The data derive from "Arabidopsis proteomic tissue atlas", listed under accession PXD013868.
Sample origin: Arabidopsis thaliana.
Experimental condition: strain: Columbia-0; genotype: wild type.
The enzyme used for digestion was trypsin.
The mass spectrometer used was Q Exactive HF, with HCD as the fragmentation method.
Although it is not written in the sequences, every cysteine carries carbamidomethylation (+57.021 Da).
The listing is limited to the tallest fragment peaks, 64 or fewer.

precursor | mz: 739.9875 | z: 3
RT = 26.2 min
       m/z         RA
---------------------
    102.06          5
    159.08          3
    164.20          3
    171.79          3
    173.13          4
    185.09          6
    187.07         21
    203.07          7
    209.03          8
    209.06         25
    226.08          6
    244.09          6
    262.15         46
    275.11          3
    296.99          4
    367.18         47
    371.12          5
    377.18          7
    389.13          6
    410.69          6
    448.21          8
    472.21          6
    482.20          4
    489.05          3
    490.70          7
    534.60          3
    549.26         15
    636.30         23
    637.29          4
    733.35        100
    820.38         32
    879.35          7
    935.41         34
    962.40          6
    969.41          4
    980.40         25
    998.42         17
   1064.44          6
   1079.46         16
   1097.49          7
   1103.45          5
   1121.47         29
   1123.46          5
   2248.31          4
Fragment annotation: y2 (262.15) | y3 (377.18) | y4 (448.21) | y5 (549.26) | y6 (636.30) | y7 (733.35) | y7(2+) (367.18) | y8 (820.38) | y8(2+) (410.69) | y9 (935.41) | y10 (1064.44) | y11 (1121.47) | b2 (244.09) | b9 (998.42) | b10 (1097.49) | b2-18 (226.08) | b9-18 (980.40) | b9-18(2+) (490.70) | a1 (102.06) | internal GE-28 (159.08) | internal SP (185.09) | internal GE (187.07) | internal DS (203.07) | internal GEDS (389.13) | internal PSTAD (472.21) | internal QHSE (482.20)
Best candidate: ENATQHSETVGEDSPSTADSR - 99%
Modified residues: none | Monoisotopic mass: 2216.9418 Da | Precursor error: -0.5 ppm | Intensity explained: 81%